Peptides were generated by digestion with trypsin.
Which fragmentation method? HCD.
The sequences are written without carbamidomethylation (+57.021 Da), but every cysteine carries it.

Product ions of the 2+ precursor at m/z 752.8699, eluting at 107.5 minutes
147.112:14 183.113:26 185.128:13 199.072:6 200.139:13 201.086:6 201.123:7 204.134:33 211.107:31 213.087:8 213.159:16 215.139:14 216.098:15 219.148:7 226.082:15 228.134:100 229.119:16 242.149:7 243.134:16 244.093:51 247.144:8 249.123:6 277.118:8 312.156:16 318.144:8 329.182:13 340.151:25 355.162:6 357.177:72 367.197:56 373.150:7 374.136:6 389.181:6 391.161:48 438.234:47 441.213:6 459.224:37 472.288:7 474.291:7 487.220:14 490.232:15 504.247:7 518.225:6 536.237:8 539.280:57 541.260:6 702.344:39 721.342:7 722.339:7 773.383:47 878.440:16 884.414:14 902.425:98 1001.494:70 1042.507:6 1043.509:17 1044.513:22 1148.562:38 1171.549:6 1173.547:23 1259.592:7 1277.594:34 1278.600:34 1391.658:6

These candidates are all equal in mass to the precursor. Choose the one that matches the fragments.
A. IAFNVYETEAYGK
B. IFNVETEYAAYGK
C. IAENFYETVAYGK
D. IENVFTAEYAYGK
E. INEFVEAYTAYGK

E
Matched b and y fragment ions: 7 for A, 6 for B, 6 for C, 9 for D and 15 for E.

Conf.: near certain, 99%
Peaks accounted for:
m/z 147.112: y1
m/z 204.134: y2
m/z 367.197: y3
m/z 438.234: y4
m/z 539.280: y5
m/z 702.344: y6
m/z 773.383: y7
m/z 902.425: y8
m/z 1001.494: y9
m/z 1148.562: y10
m/z 1277.594: y11
m/z 1391.658: y12
m/z 228.134: b2
m/z 357.177: b3
m/z 504.247: b4
m/z 884.414: y8-H2O
m/z 1259.592: y11-H2O
m/z 211.107: b2-NH3
m/z 340.151: b3-NH3
m/z 487.220: b4-NH3
m/z 200.139: a2
m/z 329.182: a3
m/z 201.086: EA internal
m/z 201.123: VE-CO internal
m/z 216.098: NE-CO internal
m/z 219.148: FV-CO internal
m/z 226.082: NE-H2O internal
m/z 229.119: VE internal
m/z 244.093: NE internal
m/z 247.144: FV internal
m/z 249.123: EF-CO internal
m/z 277.118: EF internal
m/z 373.150: NEF-H2O internal
m/z 391.161: NEF internal
m/z 490.232: NEFV internal
m/z 1278.600: y11 isotope